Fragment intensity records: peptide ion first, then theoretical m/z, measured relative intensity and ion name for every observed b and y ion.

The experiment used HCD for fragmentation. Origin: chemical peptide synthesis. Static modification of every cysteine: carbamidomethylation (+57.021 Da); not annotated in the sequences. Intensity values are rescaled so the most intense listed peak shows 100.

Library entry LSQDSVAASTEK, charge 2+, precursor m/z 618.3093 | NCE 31
147.113 ... 16 = y1; 201.123 ... 26 = b2; 276.155 ... 7 = y2; 329.182 ... 5 = b3; 377.203 ... 10 = y3; 444.209 ... 13 = b4; 464.235 ... 30 = y4; 518.251 ... 22 = y10^2+; 531.241 ... 5 = b5; 535.272 ... 40 = y5;
561.767 ... 12 = y11^2+; 606.309 ... 95 = y6; 630.309 ... 4 = b6; 705.378 ... 30 = y7; 792.410 ... 57 = y8; 907.437 ... 100 = y9; 1035.495 ... 36 = y10; 1122.527 ... 41 = y11

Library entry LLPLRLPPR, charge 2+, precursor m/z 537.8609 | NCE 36
175.119 ... 80 = y1; 227.175 ... 28 = b2; 272.172 ... 8 = y2; 369.224 ... 37 = y3; 424.777 ... 100 = y7^2+; 481.319 ... 18 = y8^2+; 482.309 ... 28 = y4; 593.413 ... 9 = b5; 706.497 ... 16 = b6; 848.547 ... 21 = y7

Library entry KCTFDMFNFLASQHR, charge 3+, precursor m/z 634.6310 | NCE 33
156.593 ... 1 = y2^2+; 175.119 ... 14 = y1; 264.138 ... 4 = y4^2+; 269.128 ... 1 = b4^2+; 289.133 ... 3 = b2; 299.656 ... 5 = y5^2+; 312.178 ... 7 = y2; 326.642 ... 1 = b5^2+; 356.198 ... 5 = y6^2+; 390.181 ... 1 = b3;
392.162 ... 1 = b6^2+; 429.733 ... 2 = y7^2+; 440.236 ... 7 = y3; 465.696 ... 1 = b7^2+; 486.754 ... 1 = y8^2+; 522.718 ... 2 = b8^2+; 527.268 ... 38 = y4; 537.249 ... 3 = b4; 560.288 ... 1 = y9^2+; 596.252 ... 5 = b9^2+;
598.306 ... 100 = y5; 625.809 ... 1 = y10^2+; 652.276 ... 17 = b5; 711.390 ... 45 = y6; 783.316 ... 29 = b6; 807.380 ... 1 = y13^2+; 858.458 ... 19 = y7; 887.395 ... 1 = y14^2+; 930.385 ... 13 = b7; 972.501 ... 13 = y8;
1044.428 ... 20 = b8; 1119.569 ... 4 = y9; 1191.496 ... 9 = b9; 1250.610 ... 1 = y10; 1304.580 ... 1 = b10; 1365.637 ... 1 = y11

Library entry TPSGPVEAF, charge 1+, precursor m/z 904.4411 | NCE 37
166.086 ... 83 = y1; 199.108 ... 100 = b2; 237.123 ... 23 = y2; 286.140 ... 29 = b3; 343.161 ... 96 = b4; 366.166 ... 18 = y3; 440.214 ... 28 = b5; 539.282 ... 58 = b6; 562.287 ... 32 = y5; 619.309 ... 6 = y6;
668.325 ... 27 = b7; 739.362 ... 10 = b8; 803.393 ... 17 = y8

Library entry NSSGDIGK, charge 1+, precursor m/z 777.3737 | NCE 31
147.113 ... 43 = y1; 204.134 ... 15 = y2; 317.218 ... 100 = y3; 432.245 ... 14 = y4; 461.163 ... 42 = b5; 489.267 ... 22 = y5; 574.247 ... 71 = b6; 576.299 ... 30 = y6; 631.268 ... 13 = b7; 663.331 ... 19 = y7

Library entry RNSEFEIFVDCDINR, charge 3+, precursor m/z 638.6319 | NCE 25
175.119 ... 6 = y1; 289.162 ... 9 = y2; 317.651 ... 1 = b5^2+; 339.155 ... 3 = y5^2+; 382.172 ... 10 = b6^2+; 396.669 ... 7 = y6^2+; 402.246 ... 10 = y3; 438.714 ... 16 = b7^2+; 446.203 ... 9 = y7^2+; 487.226 ... 8 = b4;
512.248 ... 10 = b8^2+; 517.273 ... 14 = y4; 519.737 ... 15 = y8^2+; 561.783 ... 3 = b9^2+; 576.279 ... 1 = y9^2+; 634.294 ... 10 = b5; 640.801 ... 1 = y10^2+; 677.304 ... 31 = y5; 763.337 ... 73 = b6; 792.331 ... 100 = y6;
876.421 ... 85 = b7; 891.399 ... 54 = y7; 1023.489 ... 41 = b8; 1038.467 ... 31 = y8; 1122.558 ... 5 = b9; 1151.551 ... 3 = y9; 1237.585 ... 3 = b10

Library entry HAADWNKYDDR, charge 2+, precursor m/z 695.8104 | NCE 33
175.119 ... 35 = y1; 209.103 ... 100 = b2; 280.140 ... 8 = b3; 290.146 ... 66 = y2; 395.167 ... 22 = b4; 405.173 ... 6 = y3; 568.236 ... 9 = y4; 608.755 ... 2 = b10^2+; 627.281 ... 14 = y10^2+; 810.374 ... 12 = y6;
996.453 ... 40 = y7; 1101.475 ... 17 = b9; 1111.480 ... 26 = y8; 1182.517 ... 70 = y9; 1253.555 ... 34 = y10

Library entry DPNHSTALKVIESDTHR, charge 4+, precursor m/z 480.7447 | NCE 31
156.593 ... 22 = y2^2+; 175.119 ... 65 = y1; 207.116 ... 100 = y3^2+; 213.087 ... 8 = b2; 264.630 ... 7 = y4^2+; 308.146 ... 27 = y5^2+; 312.178 ... 51 = y2; 327.130 ... 7 = b3; 362.196 ... 10 = y9^3+; 372.667 ... 10 = y6^2+;
413.226 ... 79 = y3; 429.209 ... 40 = y7^2+; 478.743 ... 27 = y8^2+; 486.263 ... 8 = y13^3+; 528.253 ... 27 = y4; 531.950 ... 15 = y14^3+; 532.280 ... 51 = b10^2+; 542.791 ... 23 = y9^2+; 569.964 ... 21 = y15^3+; 599.333 ... 12 = y10^2+;
615.284 ... 91 = y5; 653.344 ... 22 = b12^2+; 723.306 ... 33 = b7; 744.327 ... 99 = y6; 836.390 ... 39 = b8; 857.411 ... 52 = y7; 956.480 ... 24 = y8

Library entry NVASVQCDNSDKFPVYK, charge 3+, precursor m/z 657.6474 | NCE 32
147.113 ... 70 = y1; 214.119 ... 100 = b2; 285.156 ... 33 = b3; 310.176 ... 87 = y2; 372.188 ... 15 = b4; 506.297 ... 85 = y4; 653.366 ... 25 = y5; 686.814 ... 36 = y11^2+; 733.322 ... 20 = b13^2+; 750.843 ... 34 = y12^2+;
800.377 ... 35 = y13^2+; 843.893 ... 42 = y14^2+; 879.412 ... 84 = y15^2+; 983.520 ... 13 = y8; 1097.563 ... 12 = y9; 1212.589 ... 18 = y10; 1372.620 ... 34 = y11; 1500.679 ... 10 = y12

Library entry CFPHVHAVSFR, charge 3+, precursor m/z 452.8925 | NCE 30
175.119 ... 20 = y1; 308.106 ... 9 = b2; 322.187 ... 2 = y2; 358.696 ... 17 = y6^2+; 408.230 ... 10 = y7^2+; 409.219 ... 24 = y3; 476.759 ... 45 = y8^2+; 508.288 ... 20 = y4; 525.286 ... 100 = y9^2+; 579.325 ... 37 = y5;
598.820 ... 2 = y10^2+; 716.384 ... 72 = y6; 815.452 ... 52 = y7; 952.511 ... 3 = y8